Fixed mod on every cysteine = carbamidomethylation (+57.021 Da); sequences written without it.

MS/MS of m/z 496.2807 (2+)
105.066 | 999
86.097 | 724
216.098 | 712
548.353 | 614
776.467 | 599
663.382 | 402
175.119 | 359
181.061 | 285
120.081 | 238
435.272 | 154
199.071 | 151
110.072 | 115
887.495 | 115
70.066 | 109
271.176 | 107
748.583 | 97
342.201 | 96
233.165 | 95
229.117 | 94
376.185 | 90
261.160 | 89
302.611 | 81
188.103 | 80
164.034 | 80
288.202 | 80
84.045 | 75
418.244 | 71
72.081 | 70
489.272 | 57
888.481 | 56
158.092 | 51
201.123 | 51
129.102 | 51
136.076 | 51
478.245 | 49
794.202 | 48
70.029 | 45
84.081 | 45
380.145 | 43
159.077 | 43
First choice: SQLDLFLR
Probability: 99%
Molecular formula: C45H74N12O13; Calculated mass: 990.5498 Da; Matched intensity: 69%; Protein's organism: Saccharomyces cerevisiae; Stretches of unproven order: S1-Q2
Labelled peaks: {"175.119": "y1 +R", "288.202": "y2 +L", "435.272": "y3 +F", "548.353": "y4 +L", "663.382": "y5 +D", "776.467": "y6 +L", "216.098": "b2 +SQ", "158.092": "y1-17", "271.176": "y2-17", "418.244": "y3-17", "887.495": "y7-17", "199.071": "b2-17", "188.103": "a2", "201.123": "internal LD-28", "229.117": "internal LD", "233.165": "internal LF-28", "261.160": "internal LF", "342.201": "internal LDL", "376.185": "internal DLF", "489.272": "internal LDLF", "84.045": "Q-17 immonium", "86.097": "L/I immonium", "120.081": "F immonium"}

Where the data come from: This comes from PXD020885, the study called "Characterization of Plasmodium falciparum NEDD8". The biological source of the sample is Saccharomyces cerevisiae. Sample conditions: strain: BY4741; material: anti-HA immunoprecipitate of cell lysate; genotype: rub1 deletion expressing HA-tagged yeast Rub1; treatment: anti-HA immunoprecipitation; medium: YPD; extract: in-gel tryptic digest. Peptides were produced with trypsin as the protease. Instrument used: Q Exactive HF. Fragmentation used: HCD.